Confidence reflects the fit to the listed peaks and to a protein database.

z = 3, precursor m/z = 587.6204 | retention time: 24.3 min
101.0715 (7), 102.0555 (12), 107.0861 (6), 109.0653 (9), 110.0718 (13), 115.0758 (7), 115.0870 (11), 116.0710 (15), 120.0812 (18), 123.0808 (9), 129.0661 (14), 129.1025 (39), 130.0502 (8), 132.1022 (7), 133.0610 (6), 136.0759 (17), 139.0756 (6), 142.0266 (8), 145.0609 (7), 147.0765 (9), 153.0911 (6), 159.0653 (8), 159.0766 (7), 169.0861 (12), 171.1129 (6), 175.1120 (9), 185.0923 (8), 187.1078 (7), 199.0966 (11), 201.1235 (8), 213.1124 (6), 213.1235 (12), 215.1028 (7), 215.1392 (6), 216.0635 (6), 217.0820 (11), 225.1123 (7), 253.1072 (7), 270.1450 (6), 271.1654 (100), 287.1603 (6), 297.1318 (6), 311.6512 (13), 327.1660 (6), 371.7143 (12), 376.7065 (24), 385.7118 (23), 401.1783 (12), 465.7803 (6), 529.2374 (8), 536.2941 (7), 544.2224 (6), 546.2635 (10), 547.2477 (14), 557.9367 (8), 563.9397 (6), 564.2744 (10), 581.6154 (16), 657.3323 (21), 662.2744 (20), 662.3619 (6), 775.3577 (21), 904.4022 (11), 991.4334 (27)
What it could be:
- ERDQKLSELDDRADA (99%)
Calculated monoisotopic mass: 1759.8337 Da
Bond coverage: 8 of 14
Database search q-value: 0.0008
Measured neutral mass: 1759.839 Da
Order taken from the database: E1-D3, D11-A15
Fragment ions: 547.2477 [y5] | 662.2744 [y6] | 775.3577 [y7] | 904.4022 [y8] | 991.4334 [y9] | 401.1783 [b3] | 529.2374 [b4] | 657.3323 [b5] | 385.7118 [b6^2+] | 376.7065 [b6-H2O^2+] | 102.0555 [a1] | 581.6154 [precursor-H2O^3+] | 101.0715 [imm Q]

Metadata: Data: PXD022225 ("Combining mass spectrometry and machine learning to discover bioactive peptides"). Source organism: Mus musculus. Heat-stabilized tissue extracted with 0.5% acetic acid or 6 M urea, 10 kDa MWCO filtration, C8 StageTips, no reduction/alkylation; nano-LC C18 160 min gradient on Q Exactive/QE HF, top6 HCD DDA. Experimental condition: material: brain; strain: C57BL/KS; genotype: Lepr db/+; health: lean control; time: age 15 weeks. Data were acquired on peptides that had not been treated with a protease. Peptides were fragmented with HCD.